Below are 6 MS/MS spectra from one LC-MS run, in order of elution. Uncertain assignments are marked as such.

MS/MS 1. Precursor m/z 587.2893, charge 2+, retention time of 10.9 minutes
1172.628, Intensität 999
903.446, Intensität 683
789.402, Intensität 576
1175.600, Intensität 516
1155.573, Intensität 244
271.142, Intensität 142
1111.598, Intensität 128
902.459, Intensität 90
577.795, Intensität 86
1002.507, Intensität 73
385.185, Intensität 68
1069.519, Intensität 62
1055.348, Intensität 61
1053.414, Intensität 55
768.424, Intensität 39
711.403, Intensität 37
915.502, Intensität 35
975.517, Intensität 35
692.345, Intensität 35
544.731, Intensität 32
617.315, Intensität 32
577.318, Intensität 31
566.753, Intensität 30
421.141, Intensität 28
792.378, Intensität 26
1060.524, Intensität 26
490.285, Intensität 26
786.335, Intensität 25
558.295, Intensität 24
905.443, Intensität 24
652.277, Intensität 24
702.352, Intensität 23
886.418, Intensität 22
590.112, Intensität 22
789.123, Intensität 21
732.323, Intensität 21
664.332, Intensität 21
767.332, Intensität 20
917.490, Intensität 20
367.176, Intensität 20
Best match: NGVNPDSTLEK (99%)
Elemental formula: C48H80N14O20; Precursor mass error: -2.8 ppm; Termini: one end was not made by the enzyme
Annotated peaks:
1172.628, Intensität 999 "n/a"
903.446, Intensität 683 "y(8)"
789.402, Intensität 576 "y(7)"
1175.600, Intensität 516 "n/a"
1155.573, Intensität 244 "n/a"
271.142, Intensität 142 "b(3)"
1111.598, Intensität 128 "n/a"
902.459, Intensität 90 "n/a"
577.795, Intensität 86 "n/a"
1002.507, Intensität 73 "y(9)"
385.185, Intensität 68 "b(4)"
1069.519, Intensität 62 "n/a"
1055.348, Intensität 61 "n/a"
1053.414, Intensität 55 "n/a"
768.424, Intensität 39 "n/a"
711.403, Intensität 37 "n/a"
915.502, Intensität 35 "n/a"
975.517, Intensität 35 "n/a"
692.345, Intensität 35 "y(6)"
544.731, Intensität 32 "n/a"
617.315, Intensität 32 "n/a"
577.318, Intensität 31 "y(5)"
566.753, Intensität 30 "n/a"
421.141, Intensität 28 "n/a"
792.378, Intensität 26 "n/a"
1060.524, Intensität 26 "n/a"
490.285, Intensität 26 "y(4)"
786.335, Intensität 25 "n/a"
558.295, Intensität 24 "n/a"
905.443, Intensität 24 "n/a"
652.277, Intensität 24 "n/a"
702.352, Intensität 23 "n/a"
886.418, Intensität 22 "y(8)-NH3"
590.112, Intensität 22 "n/a"
789.123, Intensität 21 "n/a"
732.323, Intensität 21 "n/a"
664.332, Intensität 21 "n/a"
767.332, Intensität 20 "b(8)-H2O"
917.490, Intensität 20 "n/a"
367.176, Intensität 20 "b(4)-H2O"

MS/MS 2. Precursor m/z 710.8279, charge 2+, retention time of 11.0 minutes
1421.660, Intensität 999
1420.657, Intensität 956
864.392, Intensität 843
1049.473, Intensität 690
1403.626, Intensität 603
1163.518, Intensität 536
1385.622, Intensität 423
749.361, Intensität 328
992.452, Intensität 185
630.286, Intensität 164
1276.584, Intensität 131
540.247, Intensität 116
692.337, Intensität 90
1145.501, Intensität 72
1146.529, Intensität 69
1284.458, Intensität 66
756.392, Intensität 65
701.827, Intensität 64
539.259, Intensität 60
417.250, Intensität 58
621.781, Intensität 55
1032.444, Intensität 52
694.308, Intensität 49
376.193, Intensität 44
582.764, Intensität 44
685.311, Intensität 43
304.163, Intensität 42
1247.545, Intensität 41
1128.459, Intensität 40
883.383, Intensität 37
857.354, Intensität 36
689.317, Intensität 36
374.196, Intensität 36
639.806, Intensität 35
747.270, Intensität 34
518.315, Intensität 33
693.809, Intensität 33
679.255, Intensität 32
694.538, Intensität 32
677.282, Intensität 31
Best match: GSINGQDGC[+71.0371]TLER (75%); anything else (25%)
Annotated peaks:
1421.660, Intensität 999 "precursor 13C"
1420.657, Intensität 956 "precursor"
864.392, Intensität 843 "y(7)"
1049.473, Intensität 690 "y(9)"
1403.626, Intensität 603 "n/a"
1163.518, Intensität 536 "y(10)"
1385.622, Intensität 423 "n/a"
749.361, Intensität 328 "y(6)"
992.452, Intensität 185 "y(8)"
630.286, Intensität 164 "y(11)-NH3++"
1276.584, Intensität 131 "n/a"
540.247, Intensität 116 "b(6)-NH3"
692.337, Intensität 90 "y(5)"
1145.501, Intensität 72 "y(10)-H2O"
1146.529, Intensität 69 "n/a"
1284.458, Intensität 66 "n/a"
756.392, Intensität 65 "n/a"
701.827, Intensität 64 "precursor-H2O++"
539.259, Intensität 60 "b(6)-H2O"
417.250, Intensität 58 "y(3)"
621.781, Intensität 55 "n/a"
1032.444, Intensität 52 "y(9)-NH3"
694.308, Intensität 49 "n/a"
376.193, Intensität 44 "n/a"
582.764, Intensität 44 "n/a"
685.311, Intensität 43 "n/a"
304.163, Intensität 42 "y(2)"
1247.545, Intensität 41 "n/a"
1128.459, Intensität 40 "n/a"
883.383, Intensität 37 "n/a"
857.354, Intensität 36 "n/a"
689.317, Intensität 36 "n/a"
374.196, Intensität 36 "n/a"
639.806, Intensität 35 "n/a"
747.270, Intensität 34 "n/a"
518.315, Intensität 33 "n/a"
693.809, Intensität 33 "n/a"
679.255, Intensität 32 "n/a"
694.538, Intensität 32 "n/a"
677.282, Intensität 31 "n/a"

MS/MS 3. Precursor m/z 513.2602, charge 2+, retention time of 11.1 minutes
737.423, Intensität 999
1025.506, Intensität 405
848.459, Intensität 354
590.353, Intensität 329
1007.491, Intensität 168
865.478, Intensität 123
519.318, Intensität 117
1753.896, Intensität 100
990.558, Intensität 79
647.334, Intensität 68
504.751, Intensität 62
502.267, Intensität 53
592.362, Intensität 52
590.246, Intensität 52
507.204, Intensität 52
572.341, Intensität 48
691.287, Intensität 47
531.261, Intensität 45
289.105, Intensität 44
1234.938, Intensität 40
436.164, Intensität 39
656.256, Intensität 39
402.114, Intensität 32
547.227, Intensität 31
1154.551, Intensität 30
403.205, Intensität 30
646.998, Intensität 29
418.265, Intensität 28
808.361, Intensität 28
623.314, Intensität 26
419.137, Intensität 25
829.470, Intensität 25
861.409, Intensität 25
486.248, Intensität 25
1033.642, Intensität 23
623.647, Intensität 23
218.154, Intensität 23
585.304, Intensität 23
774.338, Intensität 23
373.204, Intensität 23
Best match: C[+57.0215]QFATTVAK (99%)
Elemental formula: C44H72N12O14S; Precursor mass error: +4.6 ppm; Termini: one end was not made by the enzyme
Annotated peaks:
737.423, Intensität 999 "y(7)"
1025.506, Intensität 405 "precursor"
848.459, Intensität 354 "y(8)-NH3"
590.353, Intensität 329 "y(6)"
1007.491, Intensität 168 "n/a"
865.478, Intensität 123 "y(8)"
519.318, Intensität 117 "y(5)"
1753.896, Intensität 100 "n/a"
990.558, Intensität 79 "n/a"
647.334, Intensität 68 "n/a"
504.751, Intensität 62 "precursor-NH3++"
502.267, Intensität 53 "n/a"
592.362, Intensität 52 "n/a"
590.246, Intensität 52 "b(5)-H2O"
507.204, Intensität 52 "b(4)"
572.341, Intensität 48 "y(6)-H2O"
691.287, Intensität 47 "b(6)-H2O"
531.261, Intensität 45 "n/a"
289.105, Intensität 44 "n/a"
1234.938, Intensität 40 "n/a"
436.164, Intensität 39 "b(3)"
656.256, Intensität 39 "n/a"
402.114, Intensität 32 "n/a"
547.227, Intensität 31 "n/a"
1154.551, Intensität 30 "n/a"
403.205, Intensität 30 "n/a"
646.998, Intensität 29 "n/a"
418.265, Intensität 28 "y(4)"
808.361, Intensität 28 "b(7)"
623.314, Intensität 26 "n/a"
419.137, Intensität 25 "b(3)-NH3"
829.470, Intensität 25 "n/a"
861.409, Intensität 25 "b(8)-H2O"
486.248, Intensität 25 "n/a"
1033.642, Intensität 23 "n/a"
623.647, Intensität 23 "n/a"
218.154, Intensität 23 "y(2)"
585.304, Intensität 23 "n/a"
774.338, Intensität 23 "n/a"
373.204, Intensität 23 "n/a"

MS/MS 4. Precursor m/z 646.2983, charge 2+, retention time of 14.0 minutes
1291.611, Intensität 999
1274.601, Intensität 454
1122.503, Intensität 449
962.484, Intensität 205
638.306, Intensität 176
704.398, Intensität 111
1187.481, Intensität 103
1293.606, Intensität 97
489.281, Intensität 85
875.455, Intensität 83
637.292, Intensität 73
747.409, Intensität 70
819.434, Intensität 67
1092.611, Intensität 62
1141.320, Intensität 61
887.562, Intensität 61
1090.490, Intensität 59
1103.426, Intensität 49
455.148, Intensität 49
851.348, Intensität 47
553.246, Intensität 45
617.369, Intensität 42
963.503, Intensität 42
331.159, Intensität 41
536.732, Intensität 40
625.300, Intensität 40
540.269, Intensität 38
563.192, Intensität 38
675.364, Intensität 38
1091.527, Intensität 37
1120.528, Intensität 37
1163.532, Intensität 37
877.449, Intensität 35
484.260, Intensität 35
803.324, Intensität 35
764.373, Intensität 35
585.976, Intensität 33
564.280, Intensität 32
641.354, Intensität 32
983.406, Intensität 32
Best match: QDNDDSKPLLM[+15.9949] (60%); QDNDDSKP[+15.9949]LLM (20%); anything else (20%)
Annotated peaks (first sequence):
1291.611, Intensität 999 "n/a"
1274.601, Intensität 454 "n/a"
1122.503, Intensität 449 "n/a"
962.484, Intensität 205 "n/a"
638.306, Intensität 176 "n/a"
704.398, Intensität 111 "y(6)"
1187.481, Intensität 103 "n/a"
1293.606, Intensität 97 "n/a"
489.281, Intensität 85 "y(4)"
875.455, Intensität 83 "n/a"
637.292, Intensität 73 "precursor-H2O++"
747.409, Intensität 70 "n/a"
819.434, Intensität 67 "y(7)"
1092.611, Intensität 62 "n/a"
1141.320, Intensität 61 "n/a"
887.562, Intensität 61 "n/a"
1090.490, Intensität 59 "n/a"
1103.426, Intensität 49 "n/a"
455.148, Intensität 49 "b(4)-H2O"
851.348, Intensität 47 "n/a"
553.246, Intensität 45 "n/a"
617.369, Intensität 42 "y(5)"
963.503, Intensität 42 "n/a"
331.159, Intensität 41 "n/a"
536.732, Intensität 40 "n/a"
625.300, Intensität 40 "n/a"
540.269, Intensität 38 "n/a"
563.192, Intensität 38 "n/a"
675.364, Intensität 38 "n/a"
1091.527, Intensität 37 "n/a"
1120.528, Intensität 37 "n/a"
1163.532, Intensität 37 "y(10)"
877.449, Intensität 35 "n/a"
484.260, Intensität 35 "n/a"
803.324, Intensität 35 "b(7)"
764.373, Intensität 35 "n/a"
585.976, Intensität 33 "n/a"
564.280, Intensität 32 "n/a"
641.354, Intensität 32 "n/a"
983.406, Intensität 32 "n/a"

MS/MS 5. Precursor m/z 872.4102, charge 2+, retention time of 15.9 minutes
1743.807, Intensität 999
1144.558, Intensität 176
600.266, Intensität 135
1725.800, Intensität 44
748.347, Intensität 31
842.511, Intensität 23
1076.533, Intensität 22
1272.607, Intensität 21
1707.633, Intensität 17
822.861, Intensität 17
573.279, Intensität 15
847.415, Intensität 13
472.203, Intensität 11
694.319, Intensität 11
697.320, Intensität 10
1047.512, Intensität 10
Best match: VAGEDGAPAEVQ[+0.9840]DGVGSGK (80%); anything else (20%)
Annotated peaks:
1743.807, Intensität 999 "precursor"
1144.558, Intensität 176 "y(12)"
600.266, Intensität 135 "b(7)"
1725.800, Intensität 44 "n/a"
748.347, Intensität 31 "y(8)"
842.511, Intensität 23 "n/a"
1076.533, Intensität 22 "n/a"
1272.607, Intensität 21 "y(14)"
1707.633, Intensität 17 "n/a"
822.861, Intensität 17 "y(18)++"
573.279, Intensität 15 "n/a"
847.415, Intensität 13 "y(9)"
472.203, Intensität 11 "b(5)"
694.319, Intensität 11 "y(15)++"
697.320, Intensität 10 "b(8)"
1047.512, Intensität 10 "y(11)"

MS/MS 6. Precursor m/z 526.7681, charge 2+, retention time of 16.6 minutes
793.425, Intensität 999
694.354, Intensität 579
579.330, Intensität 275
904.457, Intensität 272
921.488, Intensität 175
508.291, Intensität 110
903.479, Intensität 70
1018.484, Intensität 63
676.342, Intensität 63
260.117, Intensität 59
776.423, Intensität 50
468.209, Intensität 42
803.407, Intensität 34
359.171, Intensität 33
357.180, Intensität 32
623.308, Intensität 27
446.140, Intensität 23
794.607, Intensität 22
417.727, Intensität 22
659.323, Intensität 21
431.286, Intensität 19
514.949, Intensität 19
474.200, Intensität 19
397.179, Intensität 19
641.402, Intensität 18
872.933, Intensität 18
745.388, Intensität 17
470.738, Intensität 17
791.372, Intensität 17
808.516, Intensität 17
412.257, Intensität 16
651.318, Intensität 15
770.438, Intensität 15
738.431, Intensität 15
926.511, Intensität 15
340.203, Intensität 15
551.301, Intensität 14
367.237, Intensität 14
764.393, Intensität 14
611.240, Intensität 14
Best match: MQVDAAVYR (99%)
Elemental formula: C45H73N13O14S; Precursor mass error: +9.1 ppm; Termini: one end was not made by the enzyme
Annotated peaks:
793.425, Intensität 999 "y(7)"
694.354, Intensität 579 "y(6)"
579.330, Intensität 275 "y(5)"
904.457, Intensität 272 "y(8)-NH3"
921.488, Intensität 175 "y(8)"
508.291, Intensität 110 "y(4)"
903.479, Intensität 70 "y(8)-H2O"
1018.484, Intensität 63 "n/a"
676.342, Intensität 63 "y(6)-H2O"
260.117, Intensität 59 "n/a"
776.423, Intensität 50 "n/a"
468.209, Intensität 42 "n/a"
803.407, Intensität 34 "n/a"
359.171, Intensität 33 "b(3)"
357.180, Intensität 32 "int(VDAA)"
623.308, Intensität 27 "n/a"
446.140, Intensität 23 "n/a"
794.607, Intensität 22 "n/a"
417.727, Intensität 22 "n/a"
659.323, Intensität 21 "n/a"
431.286, Intensität 19 "n/a"
514.949, Intensität 19 "n/a"
474.200, Intensität 19 "b(4)"
397.179, Intensität 19 "n/a"
641.402, Intensität 18 "n/a"
872.933, Intensität 18 "n/a"
745.388, Intensität 17 "n/a"
470.738, Intensität 17 "n/a"
791.372, Intensität 17 "n/a"
808.516, Intensität 17 "n/a"
412.257, Intensität 16 "n/a"
651.318, Intensität 15 "n/a"
770.438, Intensität 15 "n/a"
738.431, Intensität 15 "n/a"
926.511, Intensität 15 "n/a"
340.203, Intensität 15 "n/a"
551.301, Intensität 14 "n/a"
367.237, Intensität 14 "n/a"
764.393, Intensität 14 "n/a"
611.240, Intensität 14 "n/a"

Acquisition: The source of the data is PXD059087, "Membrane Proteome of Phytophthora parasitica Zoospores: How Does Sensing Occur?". The material is from Phytophthora nicotianae. The study asks which membrane proteins of Phytophthora parasitica zoospores could mediate environmental sensing, and whether they are polarized between flagella and cell body. Flagella and cell bodies were separated by vortexing, enriched for membrane proteins, gel-fractionated into bands and analysed by label-free LC-MS/MS in four biological replicates per fraction. Proteolysis: trypsin. Instrument: timsTOF Pro.